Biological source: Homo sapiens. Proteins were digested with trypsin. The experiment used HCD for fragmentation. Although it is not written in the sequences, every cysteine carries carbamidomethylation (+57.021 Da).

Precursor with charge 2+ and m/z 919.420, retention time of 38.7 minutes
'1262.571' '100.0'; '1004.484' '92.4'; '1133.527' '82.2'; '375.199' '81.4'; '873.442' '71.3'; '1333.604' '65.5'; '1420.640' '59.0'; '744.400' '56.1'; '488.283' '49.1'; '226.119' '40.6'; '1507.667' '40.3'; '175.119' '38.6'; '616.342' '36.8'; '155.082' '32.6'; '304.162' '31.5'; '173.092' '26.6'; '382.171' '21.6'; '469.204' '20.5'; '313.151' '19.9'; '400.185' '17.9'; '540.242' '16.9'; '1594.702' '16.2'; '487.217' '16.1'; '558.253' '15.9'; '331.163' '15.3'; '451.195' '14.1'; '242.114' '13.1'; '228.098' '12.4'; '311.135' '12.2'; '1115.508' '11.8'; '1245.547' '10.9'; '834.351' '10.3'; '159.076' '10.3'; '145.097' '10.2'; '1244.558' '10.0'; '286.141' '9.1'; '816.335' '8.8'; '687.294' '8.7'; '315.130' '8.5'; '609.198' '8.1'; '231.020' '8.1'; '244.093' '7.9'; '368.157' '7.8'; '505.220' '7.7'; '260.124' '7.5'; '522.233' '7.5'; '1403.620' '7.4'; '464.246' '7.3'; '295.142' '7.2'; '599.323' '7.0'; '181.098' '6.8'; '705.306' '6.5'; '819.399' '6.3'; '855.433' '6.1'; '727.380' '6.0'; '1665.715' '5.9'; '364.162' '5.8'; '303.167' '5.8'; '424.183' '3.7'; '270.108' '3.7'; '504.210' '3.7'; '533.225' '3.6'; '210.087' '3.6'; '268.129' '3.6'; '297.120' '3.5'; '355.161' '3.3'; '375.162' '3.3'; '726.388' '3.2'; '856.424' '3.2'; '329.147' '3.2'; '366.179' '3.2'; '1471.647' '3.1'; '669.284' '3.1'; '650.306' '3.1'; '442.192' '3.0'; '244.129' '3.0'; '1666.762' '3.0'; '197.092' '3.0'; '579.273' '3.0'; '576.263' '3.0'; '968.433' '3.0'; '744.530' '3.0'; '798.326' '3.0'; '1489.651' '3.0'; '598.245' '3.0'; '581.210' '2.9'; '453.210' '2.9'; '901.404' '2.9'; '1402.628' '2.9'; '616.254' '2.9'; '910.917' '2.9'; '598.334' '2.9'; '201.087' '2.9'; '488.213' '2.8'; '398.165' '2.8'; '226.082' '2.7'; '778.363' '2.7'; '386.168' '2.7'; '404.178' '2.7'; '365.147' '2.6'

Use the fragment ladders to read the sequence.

For precursor m/z 919.420 and charge 2+: neutral mass 1836.825 Da.

Beginning at water plus a proton (19.018), read the y ions from the C-terminus:
y1 175.119: +156.101 = R
y2 304.162: +129.043 = E
y3 375.199: +71.037 = A
y4 488.283: +113.084 = L/I
y5 616.342: +128.059 = Q
y6 744.400: +128.058 = Q
y7 873.442: +129.042 = E
y8 1004.484: +131.042 = M
y9 1133.527: +129.043 = E
y10 1262.571: +129.044 = a mass that would fit E
y11 1333.604: +71.033 = A
y12 1420.640: +87.036 = S
y13 1507.667: +87.027 = S
y14 1594.702: +87.035 = S
Beyond the last y ion, up to the whole peptide (MH+): 243.13 = maybe D + K, or R + S; order not shown

b series (read from the N-terminus; start 1.007, a proton):
b2 173.092: +172.085 = maybe A + T; order not shown
b3 244.129: +71.037 = A
b4 331.163: +87.034 = S
b(n) 576.263: +245.100 = maybe M + N; order not shown
b(n) 705.306: +129.043 = a mass that would fit E
b(n) 834.351: +129.045 = E

That gives [172.085 Da]ASSSA[129.043 Da]EMEQQLAER; these steps do not settle the rest. Read L as L or I.

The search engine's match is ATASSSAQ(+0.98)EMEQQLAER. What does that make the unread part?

AT weighs 172.085, for the gap of 172.085.
Q(+0.98) weighs 129.043, for the gap of 129.043.
Its calculated mass is 1836.816 Da, and the precursor gives 1836.825.

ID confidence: 99%
Peak annotations: 145.10 a2; 155.08 b2-18; 159.08 int. AS; 173.09 b2; 175.12 y1; 201.09 int. AQ(+0.98); 226.12 b3-18; 242.11 int. TAS-18; 244.13 b3; 260.12 int. TAS; 303.17 a4; 304.16 y2; 313.15 b4-18; 331.16 b4; 368.16 int. EQQ-18; 375.20 y3; 386.17 int. EQQ; 400.19 b5-18; 487.22 b6-18; 488.28 y4; 558.25 b7-18; 576.26 b7; 598.33 y5-18; 616.34 y5; 687.29 b8-18; 705.31 b8; 726.39 y6-18; 727.38 y6-17; 744.40 y6; 816.34 b9-18; 834.35 b9; 855.43 y7-18; 856.42 y7-17; 873.44 y7; 1004.48 y8; 1115.51 y9-18; 1133.53 y9; 1244.56 y10-18; 1245.55 y10-17; 1262.57 y10; 1333.60 y11; 1402.63 y12-18; 1403.62 y12-17; 1420.64 y12; 1489.65 y13-18; 1507.67 y13; 1594.70 y14